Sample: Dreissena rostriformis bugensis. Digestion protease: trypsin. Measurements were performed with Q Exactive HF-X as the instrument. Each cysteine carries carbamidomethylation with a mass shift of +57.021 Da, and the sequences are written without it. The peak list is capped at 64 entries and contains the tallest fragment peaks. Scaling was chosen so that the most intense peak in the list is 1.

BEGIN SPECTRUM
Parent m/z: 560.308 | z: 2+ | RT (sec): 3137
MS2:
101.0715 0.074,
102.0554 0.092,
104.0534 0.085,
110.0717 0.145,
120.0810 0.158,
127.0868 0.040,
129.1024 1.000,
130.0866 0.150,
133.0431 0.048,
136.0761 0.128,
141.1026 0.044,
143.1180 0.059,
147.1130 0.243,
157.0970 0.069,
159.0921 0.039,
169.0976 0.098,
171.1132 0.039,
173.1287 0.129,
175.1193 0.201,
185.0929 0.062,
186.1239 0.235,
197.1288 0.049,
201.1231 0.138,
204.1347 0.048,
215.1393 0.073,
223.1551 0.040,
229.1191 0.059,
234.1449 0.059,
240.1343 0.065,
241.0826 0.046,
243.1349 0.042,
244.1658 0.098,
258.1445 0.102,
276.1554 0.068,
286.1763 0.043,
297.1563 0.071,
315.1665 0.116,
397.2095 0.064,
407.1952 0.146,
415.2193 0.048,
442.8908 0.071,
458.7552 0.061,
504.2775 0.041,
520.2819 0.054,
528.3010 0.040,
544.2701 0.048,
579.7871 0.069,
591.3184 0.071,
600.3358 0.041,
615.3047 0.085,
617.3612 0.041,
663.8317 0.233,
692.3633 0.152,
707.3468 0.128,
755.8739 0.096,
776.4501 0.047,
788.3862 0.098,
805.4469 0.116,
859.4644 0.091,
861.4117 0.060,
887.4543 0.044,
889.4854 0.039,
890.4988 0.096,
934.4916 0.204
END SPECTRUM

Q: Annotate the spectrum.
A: 147.1130 -> y1 +K, 276.1554 -> y2 +E, 407.1952 -> y3 +M, 520.2819 -> y4 +I, 591.3184 -> y5 +A, 692.3633 -> y6 +T, 805.4469 -> y7 +L, 934.4916 -> y8 +E, 186.1239 -> b2 +GK, 315.1665 -> b3 +E, 600.3358 -> b6 +LTA, 129.1024 -> y1-H2O, 130.0866 -> y1-NH3, 258.1445 -> y2-H2O, 169.0976 -> b2-NH3, 297.1563 -> b3-H2O, 286.1763 -> internal LTA, 415.2193 -> internal ELTA, 102.0554 -> imm(E), 104.0534 -> imm(M)

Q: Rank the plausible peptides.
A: GKELTAIMEK, very high, 99%

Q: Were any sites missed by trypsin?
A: The number of missed sites is 1: after K2.

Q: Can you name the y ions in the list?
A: y1, y2, y3, y4, y5, y6, y7 and y8.

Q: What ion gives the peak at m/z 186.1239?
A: Peak m/z 186.1239 -> b2: the first 2 residues (GK), charge 1+.